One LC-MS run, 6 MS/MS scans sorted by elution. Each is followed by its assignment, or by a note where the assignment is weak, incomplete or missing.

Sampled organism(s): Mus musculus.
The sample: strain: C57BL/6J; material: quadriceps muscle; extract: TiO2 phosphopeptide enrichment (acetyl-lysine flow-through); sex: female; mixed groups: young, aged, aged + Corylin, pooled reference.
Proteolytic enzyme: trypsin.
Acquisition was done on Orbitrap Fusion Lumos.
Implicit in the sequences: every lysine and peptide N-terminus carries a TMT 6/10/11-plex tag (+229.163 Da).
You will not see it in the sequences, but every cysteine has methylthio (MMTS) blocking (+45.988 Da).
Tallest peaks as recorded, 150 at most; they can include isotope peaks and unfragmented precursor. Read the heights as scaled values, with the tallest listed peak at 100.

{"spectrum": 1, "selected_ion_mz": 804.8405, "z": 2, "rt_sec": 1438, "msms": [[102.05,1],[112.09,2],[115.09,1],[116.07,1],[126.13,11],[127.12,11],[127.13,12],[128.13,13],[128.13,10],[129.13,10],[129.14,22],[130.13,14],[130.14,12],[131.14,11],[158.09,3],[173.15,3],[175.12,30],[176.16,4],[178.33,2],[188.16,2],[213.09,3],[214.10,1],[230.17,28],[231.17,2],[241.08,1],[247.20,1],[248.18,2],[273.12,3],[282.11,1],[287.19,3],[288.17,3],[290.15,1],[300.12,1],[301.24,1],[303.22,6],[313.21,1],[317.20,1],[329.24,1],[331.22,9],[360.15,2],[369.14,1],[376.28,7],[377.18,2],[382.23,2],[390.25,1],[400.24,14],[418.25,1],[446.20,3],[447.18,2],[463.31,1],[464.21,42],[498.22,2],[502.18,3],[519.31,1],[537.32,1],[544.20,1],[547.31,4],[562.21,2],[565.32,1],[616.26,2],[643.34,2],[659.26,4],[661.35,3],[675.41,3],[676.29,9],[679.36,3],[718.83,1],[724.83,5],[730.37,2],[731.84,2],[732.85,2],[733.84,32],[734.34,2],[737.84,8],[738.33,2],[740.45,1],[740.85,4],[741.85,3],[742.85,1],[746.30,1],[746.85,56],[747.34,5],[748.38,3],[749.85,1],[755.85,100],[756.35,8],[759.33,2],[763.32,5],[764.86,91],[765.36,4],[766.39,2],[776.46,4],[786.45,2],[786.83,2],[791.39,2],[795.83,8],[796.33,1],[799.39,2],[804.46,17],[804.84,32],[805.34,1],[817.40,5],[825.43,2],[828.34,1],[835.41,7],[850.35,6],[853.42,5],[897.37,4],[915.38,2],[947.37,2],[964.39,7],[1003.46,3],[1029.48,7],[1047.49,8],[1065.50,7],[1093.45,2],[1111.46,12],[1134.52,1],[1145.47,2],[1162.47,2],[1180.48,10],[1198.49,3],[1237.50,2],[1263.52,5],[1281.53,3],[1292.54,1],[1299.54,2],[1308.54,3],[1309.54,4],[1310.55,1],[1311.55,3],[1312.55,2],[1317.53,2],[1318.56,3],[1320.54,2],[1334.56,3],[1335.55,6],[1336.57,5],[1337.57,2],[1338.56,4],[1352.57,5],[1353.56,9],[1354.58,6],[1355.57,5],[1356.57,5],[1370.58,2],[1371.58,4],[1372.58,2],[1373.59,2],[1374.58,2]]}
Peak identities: y1 +R at 175.12, y2 +D at 290.15, y3 +S at 377.18, y4 +S at 464.21, y6 +PD at 676.29, y7 +S at 763.32, y8 +S at 850.35, y9 +N at 964.39, y10 +F at 1111.46, b1 +T at 331.22, b2 +S[+79.9663] at 498.22, b4 +FN at 759.33, b8 at 1145.47, y1-NH3 at 158.09, y2-NH3 at 273.12, y3-NH3 at 360.15, y4-H2O at 446.20, y4-NH3 at 447.18, y5-NH3 at 562.21, y6-NH3 at 659.26, y7-NH3 at 746.30, y9-NH3 at 947.37, y10-H2O at 1093.45, y11-H3PO4 at 1180.48, b2-H3PO4 at 400.24, b3-H3PO4 at 547.31, b4-H3PO4 at 661.35, b5-H3PO4 at 748.38, b5-H2O at 828.34, b6-H3PO4 at 835.41, b6-H2O at 915.38, b8-H3PO4 at 1047.49, b9-H3PO4 at 1134.52, b11-H3PO4 at 1336.57, a1 at 303.22, parent-H3PO4^2+ at 755.85, parent-H2O^2+ at 795.83, parent^2+ at 804.84, PD internal at 213.09, SPD-H2O internal at 282.11, SPD internal at 300.12, PDSSD internal at 502.18, Imm-R-NH3 at 112.09, cleaved tag at 230.17, reporter at 126.13, reporter at 127.12, reporter at 127.13, reporter at 128.13, reporter at 128.13, reporter at 129.13, reporter at 129.14, reporter at 130.13, reporter at 130.14, reporter at 131.14, cleaved tag 13C at 231.17, parent-H3PO4^2+ 13C at 756.35, parent^2+ 13C at 805.34, b11-H3PO4 13C at 1337.57
Sequences that fit:
1) TS[+79.9663]FNSSPDSSDR | confident, 98%
Monoisotopic mass: 1607.6668 Da
Share of listed intensity explained: 55%
Measured neutral mass: 1607.666 Da

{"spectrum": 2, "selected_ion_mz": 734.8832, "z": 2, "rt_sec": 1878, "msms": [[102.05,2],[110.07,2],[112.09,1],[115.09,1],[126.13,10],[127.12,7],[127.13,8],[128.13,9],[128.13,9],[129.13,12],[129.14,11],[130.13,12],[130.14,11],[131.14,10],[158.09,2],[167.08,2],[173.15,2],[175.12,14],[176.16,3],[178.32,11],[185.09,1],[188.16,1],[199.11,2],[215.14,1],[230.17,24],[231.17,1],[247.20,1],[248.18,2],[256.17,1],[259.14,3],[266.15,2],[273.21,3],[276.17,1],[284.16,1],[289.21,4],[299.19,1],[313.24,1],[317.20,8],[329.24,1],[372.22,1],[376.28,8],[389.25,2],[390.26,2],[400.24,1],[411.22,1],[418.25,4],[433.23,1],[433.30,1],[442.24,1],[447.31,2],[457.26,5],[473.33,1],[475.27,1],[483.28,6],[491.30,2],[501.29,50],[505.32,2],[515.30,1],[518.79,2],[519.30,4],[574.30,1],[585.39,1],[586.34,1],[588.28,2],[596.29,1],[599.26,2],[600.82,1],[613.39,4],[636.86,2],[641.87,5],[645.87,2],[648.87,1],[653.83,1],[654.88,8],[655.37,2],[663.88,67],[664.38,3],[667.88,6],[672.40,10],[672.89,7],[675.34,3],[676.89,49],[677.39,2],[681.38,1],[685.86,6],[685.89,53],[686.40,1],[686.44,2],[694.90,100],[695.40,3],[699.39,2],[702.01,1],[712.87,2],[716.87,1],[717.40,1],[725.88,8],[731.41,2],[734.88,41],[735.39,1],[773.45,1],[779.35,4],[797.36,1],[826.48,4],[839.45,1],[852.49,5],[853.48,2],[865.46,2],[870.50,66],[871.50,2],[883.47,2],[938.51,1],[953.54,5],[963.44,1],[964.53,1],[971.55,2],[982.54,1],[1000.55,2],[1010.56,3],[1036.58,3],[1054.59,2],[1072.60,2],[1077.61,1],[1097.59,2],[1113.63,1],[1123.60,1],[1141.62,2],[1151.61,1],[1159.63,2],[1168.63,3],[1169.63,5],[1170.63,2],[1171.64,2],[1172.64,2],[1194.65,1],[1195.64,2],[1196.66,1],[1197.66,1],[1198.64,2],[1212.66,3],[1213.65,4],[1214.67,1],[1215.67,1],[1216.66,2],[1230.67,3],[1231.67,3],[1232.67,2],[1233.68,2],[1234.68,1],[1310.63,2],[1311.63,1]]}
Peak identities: y1 +R at 175.12, y2 +T at 276.17, y3 +I at 389.25, y6 +PSV at 672.40, y7 +T at 773.45, y8 +P at 870.50, b1 +S at 317.20, b2 +T at 418.25, b3 +T[+79.9663] at 599.26, b5 +PT at 797.36, y1-NH3 at 158.09, y2-NH3 at 259.14, y3-NH3 at 372.22, y8-H2O at 852.49, y8-NH3 at 853.48, y9-H3PO4 at 953.54, y10-H3PO4 at 1054.59, b2-H2O at 400.24, b3-H3PO4 at 501.29, b5-H3PO4 at 699.39, b5-H2O at 779.35, b7-H3PO4 at 883.47, b7-H2O at 963.44, b8-H3PO4 at 982.54, b10-H3PO4 at 1196.66, a1 at 289.21, parent-H3PO4^2+ at 685.89, parent-H2O^2+ at 725.88, parent^2+ at 734.88, PSV-H2O internal at 266.15, PSV internal at 284.16, Imm-R-NH3 at 112.09, cleaved tag at 230.17, reporter at 126.13, reporter at 127.12, reporter at 127.13, reporter at 128.13, reporter at 128.13, reporter at 129.13, reporter at 129.14, reporter at 130.13, reporter at 130.14, reporter at 131.14, cleaved tag 13C at 231.17, parent-H3PO4^2+ 13C at 686.40, parent^2+ 13C at 735.39, y8 13C at 871.50, b10-H3PO4 13C at 1197.66
Sequences that fit:
1) STT[+79.9663]PTPSVITR | confident, 98%
Monoisotopic mass: 1467.7537 Da
Share of listed intensity explained: 49%
Measured neutral mass: 1467.752 Da

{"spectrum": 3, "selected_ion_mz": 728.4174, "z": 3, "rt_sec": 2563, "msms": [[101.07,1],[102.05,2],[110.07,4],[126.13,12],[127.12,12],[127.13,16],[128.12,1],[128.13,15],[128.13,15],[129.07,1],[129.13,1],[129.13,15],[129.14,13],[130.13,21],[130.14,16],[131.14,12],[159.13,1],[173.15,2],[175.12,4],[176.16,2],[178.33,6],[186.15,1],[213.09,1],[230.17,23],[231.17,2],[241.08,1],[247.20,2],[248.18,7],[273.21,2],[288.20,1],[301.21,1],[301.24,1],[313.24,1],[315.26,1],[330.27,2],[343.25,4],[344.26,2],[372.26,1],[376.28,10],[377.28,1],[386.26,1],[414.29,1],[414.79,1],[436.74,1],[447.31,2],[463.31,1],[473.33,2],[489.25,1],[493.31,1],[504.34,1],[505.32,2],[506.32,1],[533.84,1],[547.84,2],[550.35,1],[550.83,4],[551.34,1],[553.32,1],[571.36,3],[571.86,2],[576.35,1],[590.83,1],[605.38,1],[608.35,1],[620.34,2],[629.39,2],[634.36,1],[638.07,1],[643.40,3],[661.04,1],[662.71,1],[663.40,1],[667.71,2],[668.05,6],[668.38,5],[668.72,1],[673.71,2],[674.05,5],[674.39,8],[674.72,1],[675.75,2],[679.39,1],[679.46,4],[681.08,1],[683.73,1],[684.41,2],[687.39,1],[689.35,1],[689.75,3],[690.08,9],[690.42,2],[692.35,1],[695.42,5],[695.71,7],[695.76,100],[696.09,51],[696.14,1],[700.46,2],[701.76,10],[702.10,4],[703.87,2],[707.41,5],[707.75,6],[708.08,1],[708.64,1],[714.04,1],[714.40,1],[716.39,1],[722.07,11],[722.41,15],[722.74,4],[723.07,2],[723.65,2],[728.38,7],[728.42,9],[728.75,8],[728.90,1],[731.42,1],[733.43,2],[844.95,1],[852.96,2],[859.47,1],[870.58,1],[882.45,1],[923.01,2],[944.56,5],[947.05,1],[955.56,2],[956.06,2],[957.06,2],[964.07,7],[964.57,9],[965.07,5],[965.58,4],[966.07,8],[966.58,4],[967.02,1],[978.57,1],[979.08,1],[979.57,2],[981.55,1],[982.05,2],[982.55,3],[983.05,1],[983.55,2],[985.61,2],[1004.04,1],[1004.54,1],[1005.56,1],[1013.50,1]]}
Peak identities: y1 +K at 376.28, y2 +A at 447.31, y3 +G at 504.34, y4 +T at 605.38, y7 +PEL at 944.56, y8^2+ +R at 550.83, y9^2+ +D at 608.35, b1 +L at 343.25, b6^2+ at 620.34, b4-H3PO4 at 870.58, b5-H3PO4 at 985.61, b5-H3PO4^2+ at 493.31, b6-H3PO4^2+ at 571.36, b8-H3PO4^2+ at 684.41, a1 at 315.26, parent-H3PO4^3+ at 695.76, parent-H2O^3+ at 722.41, parent^3+ at 728.42, GA-CO internal at 101.07, GA internal at 129.07, Imm-E at 102.05, cleaved tag at 230.17, reporter at 126.13, reporter at 127.12, reporter at 127.13, reporter at 128.12, reporter at 128.13, reporter at 128.13, reporter at 129.13, reporter at 129.13, reporter at 129.14, reporter at 130.13, reporter at 130.14, reporter at 131.14, cleaved tag 13C at 231.17, b1 13C at 344.26, y1 13C at 377.28, y8^2+ 13C at 551.34, b6-H3PO4^2+ 13C at 571.86, parent-H3PO4^3+ 13C at 696.09, parent-H2O^3+ 13C at 722.74, parent-H2O^3+ 13C2 at 723.07, parent^3+ 13C at 728.75
Sequences that fit:
1) LTKS[+79.9663]DRPELTGAK | likely, 70%
2) LT[+79.9663]KSDRPELTGAK | unlikely, 30%
Same sequence; the site is what is uncertain.
Measured neutral mass: 2182.230 Da

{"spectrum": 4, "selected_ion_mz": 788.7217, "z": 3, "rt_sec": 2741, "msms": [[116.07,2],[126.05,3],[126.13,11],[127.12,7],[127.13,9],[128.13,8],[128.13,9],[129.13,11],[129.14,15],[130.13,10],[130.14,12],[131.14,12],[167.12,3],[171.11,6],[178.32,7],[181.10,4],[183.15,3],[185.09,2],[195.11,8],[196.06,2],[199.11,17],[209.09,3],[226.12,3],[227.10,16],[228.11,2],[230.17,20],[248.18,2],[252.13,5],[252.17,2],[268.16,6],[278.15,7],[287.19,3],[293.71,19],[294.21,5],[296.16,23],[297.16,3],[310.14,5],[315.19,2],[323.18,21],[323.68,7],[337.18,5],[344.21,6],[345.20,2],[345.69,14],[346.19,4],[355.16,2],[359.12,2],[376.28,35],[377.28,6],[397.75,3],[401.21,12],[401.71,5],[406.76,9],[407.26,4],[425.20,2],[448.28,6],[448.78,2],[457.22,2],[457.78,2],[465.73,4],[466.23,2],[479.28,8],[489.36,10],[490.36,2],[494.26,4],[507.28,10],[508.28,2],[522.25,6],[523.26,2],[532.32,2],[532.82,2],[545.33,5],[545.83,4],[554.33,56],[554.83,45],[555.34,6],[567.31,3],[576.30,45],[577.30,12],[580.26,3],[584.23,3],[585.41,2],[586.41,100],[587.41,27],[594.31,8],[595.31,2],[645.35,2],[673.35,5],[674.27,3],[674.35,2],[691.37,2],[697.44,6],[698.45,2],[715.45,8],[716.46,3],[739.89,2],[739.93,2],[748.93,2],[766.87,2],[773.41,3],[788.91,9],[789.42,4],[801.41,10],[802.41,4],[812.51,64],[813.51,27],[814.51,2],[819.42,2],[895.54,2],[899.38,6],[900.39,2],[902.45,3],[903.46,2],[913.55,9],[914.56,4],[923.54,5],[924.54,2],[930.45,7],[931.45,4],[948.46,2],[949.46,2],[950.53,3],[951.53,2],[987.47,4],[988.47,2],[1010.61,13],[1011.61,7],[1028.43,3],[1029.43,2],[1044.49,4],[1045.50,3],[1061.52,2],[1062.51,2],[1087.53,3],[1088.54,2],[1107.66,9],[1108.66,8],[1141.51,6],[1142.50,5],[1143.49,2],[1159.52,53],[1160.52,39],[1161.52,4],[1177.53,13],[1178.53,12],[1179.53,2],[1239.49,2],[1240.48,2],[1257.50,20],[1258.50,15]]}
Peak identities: y1 +K at 376.28, y2 +L at 489.36, y3 +P at 586.41, y3^2+ at 293.71, y4 +E at 715.45, y5 +P at 812.51, y5^2+ at 406.76, y6 +T at 913.55, y7 +P at 1010.61, y8 +P at 1107.66, y8^2+ at 554.33, b1 +G at 287.19, b2 +G at 344.21, b3 +Y at 507.28, b4 +S[+79.9663] at 674.27, b6 +PQ at 899.38, b7 +E at 1028.43, b10 +GGD at 1257.50, y4-H2O at 697.44, y5-H2O^2+ at 397.75, y6-H2O at 895.54, y6-H2O^2+ at 448.28, y8-H2O^2+ at 545.33, b4-H3PO4 at 576.30, b5-H3PO4 at 673.35, b6-H3PO4 at 801.41, b7-H3PO4 at 930.45, b8-H3PO4 at 987.47, b9-H3PO4 at 1044.49, b10-H3PO4 at 1159.52, b10-H2O at 1239.49, b10-NH3 at 1240.48, a3 at 479.28, PP-CO internal at 167.12, PT-CO internal at 171.11, PT-H2O internal at 181.10, PP internal at 195.11, PT internal at 199.11, PE-H2O internal at 209.09, PQ internal at 226.12, PE internal at 227.10, PPT-H2O internal at 278.15, PPT internal at 296.16, DPP internal at 310.14, PQE internal at 355.16, EGGD internal at 359.12, PTPE internal at 425.20, PPTPE internal at 522.25, PQEGGD internal at 584.23, cleaved tag at 230.17, reporter at 126.13, reporter at 127.12, reporter at 127.13, reporter at 128.13, reporter at 128.13, reporter at 129.13, reporter at 129.14, reporter at 130.13, reporter at 130.14, reporter at 131.14, PE internal 13C at 228.11, y3^2+ 13C at 294.21, PPT internal 13C at 297.16, y1 13C at 377.28, y5^2+ 13C at 407.26, y6-H2O^2+ 13C at 448.78, y2 13C at 490.36, b3 13C at 508.28, PPTPE internal 13C at 523.26, y8-H2O^2+ 13C at 545.83, y8^2+ 13C at 554.83, y8^2+ 13C2 at 555.34, b4-H3PO4 13C at 577.30, y3 13C at 587.41, b5-H3PO4 13C at 674.35, y4-H2O 13C at 698.45, y4 13C at 716.46, b6-H3PO4 13C at 802.41, y5 13C at 813.51, y5 13C2 at 814.51, b6 13C at 900.39, y6 13C at 914.56, b7-H3PO4 13C at 931.45, b8-H3PO4 13C at 988.47, y7 13C at 1011.61, b7 13C at 1029.43, b9-H3PO4 13C at 1045.50, y8 13C at 1108.66, b10-H3PO4 13C at 1160.52, b10-H3PO4 13C2 at 1161.52, b10 13C at 1258.50
Sequences that fit:
1) GGYS[+79.9663]PQEGGDPPTPEPLK | confident, 99%
Monoisotopic mass: 2363.1452 Da
Share of listed intensity explained: 81%
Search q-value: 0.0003
Measured neutral mass: 2363.143 Da

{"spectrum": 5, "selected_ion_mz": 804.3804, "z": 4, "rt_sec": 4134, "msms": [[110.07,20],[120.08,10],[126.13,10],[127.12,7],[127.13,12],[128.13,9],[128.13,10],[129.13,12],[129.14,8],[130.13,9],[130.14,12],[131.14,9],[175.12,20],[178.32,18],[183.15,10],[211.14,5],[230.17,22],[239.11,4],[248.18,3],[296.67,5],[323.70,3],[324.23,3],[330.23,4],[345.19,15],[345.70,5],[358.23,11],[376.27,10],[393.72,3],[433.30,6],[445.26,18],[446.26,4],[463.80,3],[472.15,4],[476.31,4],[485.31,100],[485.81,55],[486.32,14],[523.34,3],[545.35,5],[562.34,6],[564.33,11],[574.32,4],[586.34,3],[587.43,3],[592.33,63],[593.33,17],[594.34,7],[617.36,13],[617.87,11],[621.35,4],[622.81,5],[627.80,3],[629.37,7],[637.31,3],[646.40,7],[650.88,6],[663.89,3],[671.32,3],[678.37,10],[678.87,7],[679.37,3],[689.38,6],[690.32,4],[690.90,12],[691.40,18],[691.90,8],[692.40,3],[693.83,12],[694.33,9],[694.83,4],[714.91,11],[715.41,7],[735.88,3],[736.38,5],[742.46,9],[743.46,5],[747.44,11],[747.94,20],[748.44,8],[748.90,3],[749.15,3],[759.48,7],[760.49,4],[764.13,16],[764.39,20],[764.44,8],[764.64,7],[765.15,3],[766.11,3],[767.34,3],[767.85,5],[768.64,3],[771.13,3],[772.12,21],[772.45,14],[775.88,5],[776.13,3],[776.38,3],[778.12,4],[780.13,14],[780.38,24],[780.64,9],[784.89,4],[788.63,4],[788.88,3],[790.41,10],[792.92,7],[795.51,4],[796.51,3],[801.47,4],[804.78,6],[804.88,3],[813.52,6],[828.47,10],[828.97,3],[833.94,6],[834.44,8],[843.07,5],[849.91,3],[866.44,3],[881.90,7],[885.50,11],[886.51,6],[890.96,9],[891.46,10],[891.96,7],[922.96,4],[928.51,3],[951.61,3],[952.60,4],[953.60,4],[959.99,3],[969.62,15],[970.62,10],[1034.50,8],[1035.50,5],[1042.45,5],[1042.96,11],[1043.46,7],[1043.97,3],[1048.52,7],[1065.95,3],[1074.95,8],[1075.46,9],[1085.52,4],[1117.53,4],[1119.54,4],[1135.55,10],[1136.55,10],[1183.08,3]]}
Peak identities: y1 +R at 175.12, y4 +TIR at 545.35, y5 +T at 646.40, y5^2+ at 323.70, y6 +L at 759.48, y8 +PI at 969.62, y8^2+ at 485.31, y10^2+ +SD at 586.34, b1 +Q at 358.23, b2 +S at 445.26, b3 +F at 592.33, b4 +P at 689.38, b6 +PV at 885.50, b7 +C at 1034.50, b8 +T at 1135.55, b10^2+ +HN at 693.83, b11^2+ +M[+15.9949] at 767.34, y5-NH3 at 629.37, y6-NH3 at 742.46, y8-H2O at 951.61, y8-NH3 at 952.60, y8-H2O^2+ at 476.31, y12-H3PO4^2+ at 678.37, y13-H3PO4^2+ at 735.88, y16-H3PO4^2+ at 922.96, b3-H2O at 574.32, b8-H2O at 1117.53, b9-H2O^2+ at 627.80, a1 at 330.23, a3 at 564.33, PI-CO internal at 183.15, PI internal at 211.14, TH internal at 239.11, PIL internal at 324.23, Imm-H at 110.07, Imm-F at 120.08, cleaved tag at 230.17, reporter at 126.13, reporter at 127.12, reporter at 127.13, reporter at 128.13, reporter at 128.13, reporter at 129.13, reporter at 129.14, reporter at 130.13, reporter at 130.14, reporter at 131.14, b2 13C at 446.26, y8^2+ 13C at 485.81, y8^2+ 13C2 at 486.32, b3 13C at 593.33, b3 13C2 at 594.34, y12-H3PO4^2+ 13C at 678.87, y12-H3PO4^2+ 13C2 at 679.37, b10^2+ 13C at 694.33, b10^2+ 13C2 at 694.83, y13-H3PO4^2+ 13C at 736.38, y6-NH3 13C at 743.46, y6 13C at 760.49, b11^2+ 13C at 767.85, b6 13C at 886.51, y8-NH3 13C at 953.60, y8 13C at 970.62, b7 13C at 1035.50, b8 13C at 1136.55
Sequences that fit:
1) QSFPPVCTHNM[+15.9949]LDDS[+79.9663]SDPILTTIRR | probable, 90%
2) QSFPPVCTHNM[+15.9949]LDDSS[+79.9663]DPILTTIRR | unlikely, 10%
Same sequence; the site is what is uncertain.
Monoisotopic mass: 3213.4861 Da
Share of listed intensity explained: 55%
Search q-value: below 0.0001
Measured neutral mass: 3213.492 Da

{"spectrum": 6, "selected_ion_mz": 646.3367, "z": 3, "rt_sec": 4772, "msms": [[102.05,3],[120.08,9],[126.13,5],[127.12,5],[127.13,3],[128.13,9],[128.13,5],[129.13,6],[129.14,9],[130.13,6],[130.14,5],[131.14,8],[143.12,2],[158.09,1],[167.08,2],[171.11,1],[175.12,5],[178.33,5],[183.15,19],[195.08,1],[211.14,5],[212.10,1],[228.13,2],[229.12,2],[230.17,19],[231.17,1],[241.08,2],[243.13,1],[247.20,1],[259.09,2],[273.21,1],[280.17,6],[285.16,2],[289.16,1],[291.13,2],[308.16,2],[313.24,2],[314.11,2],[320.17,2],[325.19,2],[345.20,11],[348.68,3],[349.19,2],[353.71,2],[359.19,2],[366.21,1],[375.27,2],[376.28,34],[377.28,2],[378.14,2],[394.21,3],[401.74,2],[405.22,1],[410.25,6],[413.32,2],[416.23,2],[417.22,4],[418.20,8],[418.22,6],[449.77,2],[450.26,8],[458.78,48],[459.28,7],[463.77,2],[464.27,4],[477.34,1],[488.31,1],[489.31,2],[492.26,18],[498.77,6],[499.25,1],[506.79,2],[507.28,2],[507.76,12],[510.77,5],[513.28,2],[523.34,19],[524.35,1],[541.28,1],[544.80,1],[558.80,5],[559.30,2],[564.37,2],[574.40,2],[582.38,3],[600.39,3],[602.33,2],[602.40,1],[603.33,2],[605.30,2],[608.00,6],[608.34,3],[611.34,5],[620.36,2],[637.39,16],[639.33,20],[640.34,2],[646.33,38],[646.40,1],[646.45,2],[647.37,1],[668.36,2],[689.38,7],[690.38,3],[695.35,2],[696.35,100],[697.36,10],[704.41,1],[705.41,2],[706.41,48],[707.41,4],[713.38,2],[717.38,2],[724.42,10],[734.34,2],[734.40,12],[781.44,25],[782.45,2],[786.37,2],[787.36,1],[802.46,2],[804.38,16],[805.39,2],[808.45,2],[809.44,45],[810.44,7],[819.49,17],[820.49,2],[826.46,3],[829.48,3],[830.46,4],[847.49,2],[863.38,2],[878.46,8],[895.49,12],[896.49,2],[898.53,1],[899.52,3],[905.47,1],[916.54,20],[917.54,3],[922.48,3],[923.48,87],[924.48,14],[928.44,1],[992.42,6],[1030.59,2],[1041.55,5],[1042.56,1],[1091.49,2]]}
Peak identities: y1 +K at 376.28, y2 +F at 523.34, y3 +N at 637.39, y4 +S[+79.9663] at 804.38, y6^2+ +PI at 507.76, b1 +D at 345.20, b2 +F at 492.26, b3 +F at 639.33, b4 +G at 696.35, b5 +I at 809.44, b6 +N at 923.48, y3-NH3 at 620.36, y4-H3PO4 at 706.41, y4-H2O at 786.37, y4-NH3 at 787.36, y4-H3PO4^2+ at 353.71, y5-H3PO4 at 819.49, y5-H3PO4^2+ at 410.25, y6-H3PO4 at 916.54, y6-H3PO4^2+ at 458.78, y6-NH3^2+ at 499.25, y7-H3PO4 at 1030.59, b6-H2O at 905.47, a2 at 464.27, a3 at 611.34, a4 at 668.36, a5 at 781.44, a6 at 895.49, parent^3+ at 646.33, GI-CO internal at 143.12, GI internal at 171.11, PI-CO internal at 183.15, PI internal at 211.14, NP internal at 212.10, IN internal at 228.13, GIN internal at 285.16, INP internal at 325.19, PIS[+79.9663] internal at 378.14, Imm-F at 120.08, cleaved tag at 230.17, reporter at 126.13, reporter at 127.12, reporter at 127.13, reporter at 128.13, reporter at 128.13, reporter at 129.13, reporter at 129.14, reporter at 130.13, reporter at 130.14, reporter at 131.14, cleaved tag 13C at 231.17, y1 13C at 377.28, y6-H3PO4^2+ 13C at 459.28, y2 13C at 524.35, b3 13C at 640.34, b4 13C at 697.36, y4-H3PO4 13C at 707.41, a5 13C at 782.45, y4 13C at 805.39, b5 13C at 810.44, y5-H3PO4 13C at 820.49, a6 13C at 896.49, y6-H3PO4 13C at 917.54, b6 13C at 924.48
Sequences that fit:
1) DFFGINPIS[+79.9663]NFK | confident, 99%
Monoisotopic mass: 1935.9901 Da
Share of listed intensity explained: 77%
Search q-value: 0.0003
Measured neutral mass: 1935.988 Da